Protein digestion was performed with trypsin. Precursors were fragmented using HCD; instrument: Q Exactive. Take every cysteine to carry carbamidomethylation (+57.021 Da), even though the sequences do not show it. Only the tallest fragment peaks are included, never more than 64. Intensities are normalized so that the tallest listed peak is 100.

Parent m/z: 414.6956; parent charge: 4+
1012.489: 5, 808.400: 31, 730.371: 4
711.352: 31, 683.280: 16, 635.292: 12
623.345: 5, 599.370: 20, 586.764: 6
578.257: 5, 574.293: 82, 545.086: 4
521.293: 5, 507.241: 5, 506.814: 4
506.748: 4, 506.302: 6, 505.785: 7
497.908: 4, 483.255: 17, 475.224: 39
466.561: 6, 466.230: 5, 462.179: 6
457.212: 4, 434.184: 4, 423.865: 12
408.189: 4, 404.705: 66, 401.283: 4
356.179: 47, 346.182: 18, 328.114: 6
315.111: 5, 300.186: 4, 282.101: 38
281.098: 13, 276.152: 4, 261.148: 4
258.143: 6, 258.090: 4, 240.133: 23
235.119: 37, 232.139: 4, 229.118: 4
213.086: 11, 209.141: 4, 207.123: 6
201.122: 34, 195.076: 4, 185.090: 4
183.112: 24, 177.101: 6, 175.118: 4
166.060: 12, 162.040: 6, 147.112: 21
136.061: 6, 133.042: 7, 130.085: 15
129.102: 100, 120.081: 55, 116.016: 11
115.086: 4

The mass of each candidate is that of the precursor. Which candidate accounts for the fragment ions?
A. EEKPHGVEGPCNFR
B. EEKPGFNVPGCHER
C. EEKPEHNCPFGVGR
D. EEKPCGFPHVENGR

(D)
Matched b and y ions stand at 5 for A, 5 for B, 6 for C and 15 for D.

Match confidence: 0.99
Ion assignments:
- 120.081: imm. F
- 133.042: imm. C(cam)
- 175.118: y1
- 185.090: b3-H2O^2
- 201.122: VE-CO internal
- 207.123: PH-CO internal
- 229.118: VE internal
- 232.139: y2
- 235.119: PH internal
- 240.133: EK-H2O internal
- 258.090: PC internal
- 258.143: EK internal
- 315.111: PCG internal
- 346.182: y3
- 356.179: y6^2
- 404.705: y7^2
- 423.865: y11^3
- 457.212: y4-H2O
- 462.179: PCGF internal
- 466.230: b4-H2O
- 466.561: y12^3
- 475.224: y4
- 506.748: y9^2
- 574.293: y5
- 578.257: y10-NH3^2
- 586.764: y10^2
- 635.292: y11^2
- 683.280: b6-H2O
- 711.352: y6
- 808.400: y7
- 1012.489: y9